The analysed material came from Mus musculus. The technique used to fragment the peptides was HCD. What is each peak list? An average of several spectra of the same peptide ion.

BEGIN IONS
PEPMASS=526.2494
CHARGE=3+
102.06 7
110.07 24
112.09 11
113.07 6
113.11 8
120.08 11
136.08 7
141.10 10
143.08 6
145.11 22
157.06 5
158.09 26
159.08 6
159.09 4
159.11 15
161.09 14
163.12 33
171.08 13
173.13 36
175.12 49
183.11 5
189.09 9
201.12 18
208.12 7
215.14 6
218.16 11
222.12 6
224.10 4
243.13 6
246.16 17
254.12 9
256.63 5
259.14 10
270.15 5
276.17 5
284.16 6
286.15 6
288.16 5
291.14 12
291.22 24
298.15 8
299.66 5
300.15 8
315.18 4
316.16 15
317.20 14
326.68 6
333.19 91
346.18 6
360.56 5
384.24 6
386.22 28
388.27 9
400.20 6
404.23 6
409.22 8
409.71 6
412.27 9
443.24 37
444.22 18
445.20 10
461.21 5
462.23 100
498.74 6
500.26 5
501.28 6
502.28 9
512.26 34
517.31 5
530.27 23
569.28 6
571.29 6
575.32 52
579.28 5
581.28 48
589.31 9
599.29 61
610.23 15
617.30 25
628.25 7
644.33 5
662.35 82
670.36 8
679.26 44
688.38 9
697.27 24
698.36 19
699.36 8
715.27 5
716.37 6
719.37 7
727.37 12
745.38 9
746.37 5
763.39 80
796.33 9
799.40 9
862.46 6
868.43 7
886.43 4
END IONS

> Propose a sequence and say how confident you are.
[+144.1021]-TAS[+79.9663]GSSVTSLEGTR (highly likely)

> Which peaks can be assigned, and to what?
102.06: imm. E
112.09: imm. R-17
145.11: cleaved tag
158.09: y1-17
159.08: internal GT
161.09: internal TS-28
171.08: internal TS-18
173.13: internal VT-28
175.12: y1
183.11: internal VT-18
189.09: internal TS
201.12: internal VT
215.14: internal LE-28
218.16: a1
243.13: internal LE
246.16: b1
259.14: y2-17
270.15: internal SVT-18
276.17: y2
288.16: internal SVT
315.18: y3-18
316.16: y3-17
317.20: b2
333.19: y3
386.22: b3-98
443.24: b4-98
444.22: y4-18
445.20: y4-17
462.23: y4
530.27: b5-98
575.32: y5
610.23: b5-18
617.30: b6-98
628.25: b5
644.33: y6-18
662.35: y6
697.27: b6-18
715.27: b6
716.37: b7-98
745.38: y7-18
746.37: y7-17
763.39: y7
796.33: b7-18
862.46: y8

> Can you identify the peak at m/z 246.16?
You are looking at b1 at m/z 246.16, which corresponds to the first residue (T), charge 1+.

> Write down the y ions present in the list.
y1, y2, y3, y4, y5, y6, y7 and y8.